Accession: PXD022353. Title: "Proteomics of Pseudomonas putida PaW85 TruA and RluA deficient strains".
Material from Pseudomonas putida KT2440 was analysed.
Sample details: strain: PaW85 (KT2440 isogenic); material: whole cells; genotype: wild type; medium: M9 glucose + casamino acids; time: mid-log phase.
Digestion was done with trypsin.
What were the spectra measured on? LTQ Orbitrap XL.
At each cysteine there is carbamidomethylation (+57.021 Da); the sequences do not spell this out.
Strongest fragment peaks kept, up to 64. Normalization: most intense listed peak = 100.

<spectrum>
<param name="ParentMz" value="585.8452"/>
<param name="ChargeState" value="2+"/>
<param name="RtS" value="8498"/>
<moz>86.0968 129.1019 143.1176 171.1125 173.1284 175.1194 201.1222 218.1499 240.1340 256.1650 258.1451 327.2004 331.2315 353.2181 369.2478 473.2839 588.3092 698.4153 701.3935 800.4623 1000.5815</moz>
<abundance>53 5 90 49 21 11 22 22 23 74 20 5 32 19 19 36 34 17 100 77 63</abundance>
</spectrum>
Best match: AVSLVLDQGLR
Reliability: 50%
Alternative assignments: AVSIVLDQGLR (confidence 50%)
These differ only by I and L, which have the same mass.
Precursor neutral mass: 1169.676 Da
Fragment ions (top candidate): 86.0968 [L/I immonium]; 143.1176 [a2]; 171.1125 [b2]; 173.1284 [internal SL-CO]; 175.1194 [y1]; 201.1222 [internal SL]; 240.1340 [b3-H2O]; 258.1451 [b3]; 353.2181 [b4-H2O]; 473.2839 [y4]; 588.3092 [y5]; 698.4153 [b7]; 701.3935 [y6]; 800.4623 [y7]; 1000.5815 [y9]